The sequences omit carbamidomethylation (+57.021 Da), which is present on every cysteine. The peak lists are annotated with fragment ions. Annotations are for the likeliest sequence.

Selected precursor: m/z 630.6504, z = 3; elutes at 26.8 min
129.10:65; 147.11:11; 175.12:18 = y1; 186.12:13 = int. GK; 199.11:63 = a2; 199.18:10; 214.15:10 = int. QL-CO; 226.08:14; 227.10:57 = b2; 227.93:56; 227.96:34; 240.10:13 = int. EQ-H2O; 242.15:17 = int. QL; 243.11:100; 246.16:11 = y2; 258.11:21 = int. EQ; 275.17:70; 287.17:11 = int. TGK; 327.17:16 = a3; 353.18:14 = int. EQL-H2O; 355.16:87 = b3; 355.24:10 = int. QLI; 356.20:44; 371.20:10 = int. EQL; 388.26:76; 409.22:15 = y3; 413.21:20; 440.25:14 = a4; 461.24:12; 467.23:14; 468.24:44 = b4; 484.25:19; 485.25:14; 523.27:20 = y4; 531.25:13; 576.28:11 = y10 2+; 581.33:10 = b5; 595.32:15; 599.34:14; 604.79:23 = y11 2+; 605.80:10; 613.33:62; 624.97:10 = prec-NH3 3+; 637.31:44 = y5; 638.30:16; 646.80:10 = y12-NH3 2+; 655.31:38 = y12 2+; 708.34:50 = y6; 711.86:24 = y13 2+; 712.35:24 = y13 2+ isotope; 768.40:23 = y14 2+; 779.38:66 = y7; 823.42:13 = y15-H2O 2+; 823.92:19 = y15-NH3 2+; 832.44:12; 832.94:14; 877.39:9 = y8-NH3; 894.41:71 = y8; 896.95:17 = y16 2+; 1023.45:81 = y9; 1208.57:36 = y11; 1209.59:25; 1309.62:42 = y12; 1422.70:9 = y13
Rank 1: PEQLITGKEDAANNYAR
Reliability: 0.99
Could also be: none close
PTMs: none; Chemical formula: C80H128N24O29; Theoretical neutral mass: 1888.9279 Da; Error: +0.8 ppm; Intensity explained: 60%; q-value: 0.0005

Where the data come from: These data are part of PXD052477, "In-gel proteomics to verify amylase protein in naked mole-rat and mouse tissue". The study's record names Mus musculus and Heterocephalus glaber. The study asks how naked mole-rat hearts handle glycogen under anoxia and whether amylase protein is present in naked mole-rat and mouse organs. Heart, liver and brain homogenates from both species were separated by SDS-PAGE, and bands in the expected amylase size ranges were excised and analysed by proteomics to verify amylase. The sample: extract: in-gel tryptic digest. Digestion was done with trypsin. Instrument: Orbitrap Exploris 480; fragmentation: HCD.